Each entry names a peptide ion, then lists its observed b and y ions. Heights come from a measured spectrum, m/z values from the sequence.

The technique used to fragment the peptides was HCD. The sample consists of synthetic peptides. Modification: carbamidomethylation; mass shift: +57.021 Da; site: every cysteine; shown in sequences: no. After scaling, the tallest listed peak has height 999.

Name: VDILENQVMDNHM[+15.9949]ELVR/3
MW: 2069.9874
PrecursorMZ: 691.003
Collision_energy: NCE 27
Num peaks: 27
175.119 161 y1+
215.103 374 b2+
274.187 26 y2+
328.187 494 b3+
387.271 49 y3+
400.708 20 y6++
441.271 68 b4+
457.729 56 y7++
515.243 66 y8++
516.314 46 y4+
570.313 39 b5+
580.763 177 y9++
630.297 221 y10++
663.349 107 y5+
684.356 41 b6+
694.326 134 y11++
751.348 645 y12++
800.408 63 y6+
812.415 34 b7+
815.869 999 y13++
872.411 953 y14++
914.451 105 y7+
928.953 336 y15++
986.467 246 y16++
1029.478 98 y8+
1160.519 189 y9+
1259.587 83 y10+

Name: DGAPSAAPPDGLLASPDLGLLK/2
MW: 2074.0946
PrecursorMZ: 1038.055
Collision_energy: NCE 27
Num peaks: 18
244.093 40 b3+
260.197 34 y2+
373.281 28 y3+
499.215 89 b6+
543.386 40 y5+
570.252 340 b7+
704.906 30 y14++
753.432 999 y15++
755.466 110 y7+
788.951 51 y16++
842.498 65 y8+
913.535 71 y9+
916.512 229 y19++
1196.725 63 y12+
1311.752 46 y13+
1408.805 71 y14+
1505.857 676 y15+
1576.895 50 y16+

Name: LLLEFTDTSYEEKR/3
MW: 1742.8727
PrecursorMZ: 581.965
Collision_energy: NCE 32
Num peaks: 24
175.119 251 y1+
227.175 999 b2+
303.214 249 y2+
340.259 82 b3+
362.685 18 y5++
406.201 69 y6++
432.257 178 y3+
456.725 195 y7++
469.302 17 b4+
514.238 198 y8++
561.299 240 y4+
564.762 455 y9++
638.296 960 y10++
702.818 535 y11++
724.362 350 y5+
759.360 763 y12++
811.394 548 y6+
815.902 138 y13++
912.442 626 y7+
933.493 12 b8+
1027.469 657 y8+
1128.517 652 y9+
1275.585 394 y10+
1404.628 83 y11+

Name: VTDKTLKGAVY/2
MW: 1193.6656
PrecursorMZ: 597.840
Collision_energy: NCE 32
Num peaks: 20
182.081 999 y1+
201.123 243 b2+
281.150 246 y2+
316.150 45 b3+
393.740 54 b7++
422.250 37 b8++
440.269 115 y8++
457.769 137 b9++
537.303 197 y5+
545.293 110 b5+
548.306 168 y10++
650.387 125 y6+
658.377 89 b6+
751.435 186 y7+
786.472 113 b7+
879.530 153 y8+
914.531 493 b9+
994.557 208 y9+
1013.599 69 b10+
1095.604 89 y10+

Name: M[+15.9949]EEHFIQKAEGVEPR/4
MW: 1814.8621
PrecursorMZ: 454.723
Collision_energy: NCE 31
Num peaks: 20
136.589 30 y2++
175.119 217 y1+
272.172 999 y2+
277.085 18 b2+
401.214 239 y3+
406.128 40 b3+
443.243 61 y8++
470.921 35 y12+++
500.283 66 y4+
507.272 51 y9++
513.935 37 y13+++
543.187 36 b4+
556.950 40 y14+++
557.304 336 y5+
563.814 98 y10++
637.349 80 y11++
686.347 175 y6+
757.384 172 y7+
885.479 52 y8+
931.398 22 b7+

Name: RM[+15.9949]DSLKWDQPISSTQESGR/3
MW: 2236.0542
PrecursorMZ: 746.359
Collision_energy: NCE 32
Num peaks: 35
175.119 32 y1+
232.140 15 y2+
304.144 12 b2+
319.172 82 y3+
419.171 58 b3+
448.215 58 y4+
467.234 77 b7++
482.738 8 y9++
506.203 42 b4+
524.748 205 b8++
531.265 207 y10++
576.274 69 y5+
588.777 78 b9++
595.294 15 y11++
619.287 266 b5+
637.303 79 b10++
677.321 110 y6+
693.845 65 b11++
737.361 28 b12++
745.847 9 y13++
747.382 403 b6+
764.353 232 y7+
809.895 20 y14++
851.385 780 y8+
909.953 8 y16++
933.461 36 b7+
959.952 8 b16++
964.469 210 y9+
967.466 20 y17++
1048.488 82 b8+
1061.522 999 y10+
1176.547 82 b9+
1189.581 100 y11+
1304.608 95 y12+
1490.687 20 y13+

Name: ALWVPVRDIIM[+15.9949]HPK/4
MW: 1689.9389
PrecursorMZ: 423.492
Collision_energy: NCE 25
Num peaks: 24
147.113 9 y1+
185.128 75 b2+
191.116 4 y3++
244.166 62 y2+
321.176 2 y5++
371.208 7 b3+
377.718 5 y6++
381.224 6 y3+
407.897 133 y10+++
440.920 28 y11+++
470.276 2 b4+
483.267 1 b12+++
502.947 5 y12+++
513.282 4 y8++
528.260 12 y4+
540.641 1 y13+++
562.816 13 y9++
582.350 1 b10++
611.342 999 y10++
641.344 7 y5+
660.876 96 y11++
753.916 11 y12++
754.428 13 y6+
869.455 1 y7+

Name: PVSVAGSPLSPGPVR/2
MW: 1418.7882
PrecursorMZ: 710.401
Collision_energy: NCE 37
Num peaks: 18
175.119 96 y1+
197.128 345 b2+
284.160 428 b3+
371.240 15 y3+
383.229 45 b4+
411.745 17 y8++
454.266 27 b5+
525.314 162 y5+
612.341 118 y13++
612.346 118 y6+
725.430 34 y7+
822.483 447 y8+
909.515 122 y9+
966.537 543 y10+
1037.574 999 y11+
1136.642 133 y12+
1223.674 541 y13+
1322.743 74 y14+

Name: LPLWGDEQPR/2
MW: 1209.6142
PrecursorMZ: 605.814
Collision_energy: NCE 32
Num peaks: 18
175.119 20 y1+
211.144 512 b2+
272.172 97 y2+
324.228 134 b3+
400.230 54 y3+
444.204 49 y7++
500.746 29 y8++
510.307 44 b4+
529.273 166 y4+
549.272 634 y9++
567.329 7 b5+
644.300 75 y5+
682.356 9 b6+
701.321 665 y6+
887.401 999 y7+
939.457 5 b8+
1000.485 484 y8+
1097.537 104 y9+

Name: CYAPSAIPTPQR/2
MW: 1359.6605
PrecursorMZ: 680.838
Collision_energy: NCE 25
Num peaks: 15
175.119 22 y1+
324.101 343 b2+
395.138 673 b3+
400.230 72 y3+
483.772 159 y9++
519.291 138 y10++
598.331 599 y5+
650.260 70 b6+
711.415 109 y6+
763.344 183 b7+
782.452 42 y7+
869.484 47 y8+
961.445 15 b9+
966.537 999 y9+
1037.574 267 y10+